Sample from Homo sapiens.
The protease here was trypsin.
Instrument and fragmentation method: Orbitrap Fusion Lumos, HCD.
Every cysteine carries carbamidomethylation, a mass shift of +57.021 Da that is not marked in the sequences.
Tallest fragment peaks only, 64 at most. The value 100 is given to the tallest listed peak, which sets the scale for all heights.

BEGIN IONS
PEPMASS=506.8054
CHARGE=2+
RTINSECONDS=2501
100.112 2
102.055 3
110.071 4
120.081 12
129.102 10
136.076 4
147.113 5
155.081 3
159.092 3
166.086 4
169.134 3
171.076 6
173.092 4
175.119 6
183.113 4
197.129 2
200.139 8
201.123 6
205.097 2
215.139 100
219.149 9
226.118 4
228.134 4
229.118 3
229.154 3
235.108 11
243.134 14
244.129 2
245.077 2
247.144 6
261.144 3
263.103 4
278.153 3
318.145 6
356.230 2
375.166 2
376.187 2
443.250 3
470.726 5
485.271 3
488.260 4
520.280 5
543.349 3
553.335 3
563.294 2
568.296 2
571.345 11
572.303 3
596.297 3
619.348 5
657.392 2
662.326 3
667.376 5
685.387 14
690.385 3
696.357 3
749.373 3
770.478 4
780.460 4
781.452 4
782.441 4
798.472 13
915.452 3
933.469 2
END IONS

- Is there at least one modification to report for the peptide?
  No, nothing to report.

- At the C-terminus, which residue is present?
  Valine, V.

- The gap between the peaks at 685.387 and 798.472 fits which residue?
  Gap of 113.085 observed, consistent with residue mass 113.084 for leucine or isoleucine (L/I).

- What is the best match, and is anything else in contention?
  INKESLLPV
Reliability: 99%
Close rivals: none

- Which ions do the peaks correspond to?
  102.055 imm E, 183.113 internal-SL-H2O, 197.129 y(2)-H2O+, 200.139 a(2)+, 201.123 internal-SL, 215.139 y(2)+, 228.134 b(2)+, 356.230 b(3)+, 443.250 internal-ESLL, 485.271 b(4)+, 572.303 b(5)+, 657.392 a(6)+, 667.376 b(6)-H2O+, 685.387 b(6)+, 770.478 a(7)+, 780.460 b(7)-H2O+, 781.452 b(7)-NH3+, 798.472 b(7)+

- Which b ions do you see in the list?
  b2, b3, b4, b5, b6 and b7.

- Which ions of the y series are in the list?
  y2.

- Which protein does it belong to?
  UTP--glucose-1-phosphate uridylyltransferase (UGP2, Q16851), residues 196 to 204.